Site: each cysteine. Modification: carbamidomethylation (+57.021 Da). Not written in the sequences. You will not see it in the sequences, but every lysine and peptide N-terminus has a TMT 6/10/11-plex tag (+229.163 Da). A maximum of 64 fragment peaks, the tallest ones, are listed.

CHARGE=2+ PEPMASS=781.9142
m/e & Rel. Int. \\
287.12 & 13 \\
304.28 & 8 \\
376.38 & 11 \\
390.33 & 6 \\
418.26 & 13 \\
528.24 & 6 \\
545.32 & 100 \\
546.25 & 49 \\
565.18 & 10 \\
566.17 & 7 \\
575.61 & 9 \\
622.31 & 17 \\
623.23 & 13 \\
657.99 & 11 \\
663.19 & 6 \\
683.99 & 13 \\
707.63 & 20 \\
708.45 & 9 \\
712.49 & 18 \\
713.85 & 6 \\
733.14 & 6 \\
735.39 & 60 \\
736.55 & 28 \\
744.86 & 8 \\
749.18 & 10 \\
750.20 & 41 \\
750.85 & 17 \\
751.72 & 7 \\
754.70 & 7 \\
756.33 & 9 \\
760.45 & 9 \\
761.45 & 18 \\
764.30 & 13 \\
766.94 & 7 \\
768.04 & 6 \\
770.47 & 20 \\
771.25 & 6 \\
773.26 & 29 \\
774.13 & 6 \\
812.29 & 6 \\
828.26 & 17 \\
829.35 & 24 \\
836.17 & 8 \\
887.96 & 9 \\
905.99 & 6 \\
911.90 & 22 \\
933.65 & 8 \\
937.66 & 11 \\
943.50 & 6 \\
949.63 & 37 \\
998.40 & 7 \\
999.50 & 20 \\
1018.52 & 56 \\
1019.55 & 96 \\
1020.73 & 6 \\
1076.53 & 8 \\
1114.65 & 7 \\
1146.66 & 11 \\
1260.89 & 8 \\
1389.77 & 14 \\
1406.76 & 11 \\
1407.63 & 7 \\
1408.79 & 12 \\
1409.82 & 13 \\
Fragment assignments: 287.12: b1 or y2-NH3 | 304.28: y2 | 390.33: a2 | 418.26: b2 | 528.24: y5-NH3 | 545.32: y5 | 546.25: y5 M+1 | 565.18: b3 | 622.31: b4 | 735.39: b5 | 736.55: b5 M+1 | 998.40: y10 | 1018.52: b8
Leading candidate: GMFGLPADGLAER
ID confidence: 0.99
Other possibilities: none close
PTMs: only the fixed ones | Elemental formula: C66[13C]4H112N17[15N]O20S | Calculated mass: 1561.8126 Da | Precursor error: +0.8 ppm | Share of listed intensity explained: 35% | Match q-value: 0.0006 | Order taken from the database: G1-M2, P6-D8, G9-A11, E12-R13

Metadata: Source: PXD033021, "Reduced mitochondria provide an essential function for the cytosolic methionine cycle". Sample origin: Paratrimastix pyriformis. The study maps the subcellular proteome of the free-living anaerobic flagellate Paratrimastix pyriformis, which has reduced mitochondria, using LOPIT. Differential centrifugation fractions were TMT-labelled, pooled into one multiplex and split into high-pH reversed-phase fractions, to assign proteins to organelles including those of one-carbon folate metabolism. Conditions of this sample: material: cells; tmt channels: differential centrifugation subcellular fractions (LOPIT). The protein sample was treated with trypsin for digestion. MS instrument: Orbitrap Fusion | fragmentation: CID. Fragments were measured at unit resolution, so match them within 0.5 m/z.